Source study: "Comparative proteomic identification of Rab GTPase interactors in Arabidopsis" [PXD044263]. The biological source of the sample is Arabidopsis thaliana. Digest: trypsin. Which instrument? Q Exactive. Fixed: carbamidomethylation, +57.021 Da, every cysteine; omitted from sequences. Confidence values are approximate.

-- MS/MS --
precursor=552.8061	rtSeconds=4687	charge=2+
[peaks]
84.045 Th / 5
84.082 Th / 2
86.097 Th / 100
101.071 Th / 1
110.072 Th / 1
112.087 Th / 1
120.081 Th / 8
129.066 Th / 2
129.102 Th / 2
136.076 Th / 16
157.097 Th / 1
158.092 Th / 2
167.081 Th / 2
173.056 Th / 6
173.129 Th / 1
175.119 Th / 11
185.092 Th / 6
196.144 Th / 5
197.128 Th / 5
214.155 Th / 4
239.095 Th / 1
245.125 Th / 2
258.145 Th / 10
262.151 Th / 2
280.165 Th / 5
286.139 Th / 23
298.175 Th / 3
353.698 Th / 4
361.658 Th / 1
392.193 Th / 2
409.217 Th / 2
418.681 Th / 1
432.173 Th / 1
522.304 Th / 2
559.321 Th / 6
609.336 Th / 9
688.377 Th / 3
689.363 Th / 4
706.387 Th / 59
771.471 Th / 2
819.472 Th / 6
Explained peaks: [(175.119, "y(1)"), (262.151, "y(2)"), (409.217, "y(3)"), (522.304, "y(4)"), (609.336, "y(5)"), (706.387, "y(6)"), (353.698, "y(6)^2+"), (819.472, "y(7)"), (173.056, "b(2)"), (286.139, "b(3)"), (158.092, "y(1)-17"), (245.125, "y(2)-17"), (392.193, "y(3)-17"), (688.377, "y(6)-18"), (689.363, "y(6)-17"), (258.145, "a(3)"), (157.097, "internal-PS-28"), (167.081, "internal-PS-18"), (185.092, "internal-PS"), (280.165, "internal-LPS-18"), (298.175, "internal-LPS"), (86.097, "imm(L/I)"), (112.087, "imm(R-17)"), (120.081, "imm(F)")]
Rank 1: DGLLPSIFSR
Match confidence: 0.99
Modifications: none
Molecular formula: C50H81N13O15
Monoisotopic mass: 1103.5975 Da
Explained intensity: 83%
Cleavages seen: 8 of 9
Precursor neutral mass: 1103.598 Da
Order taken from the database: D1-G2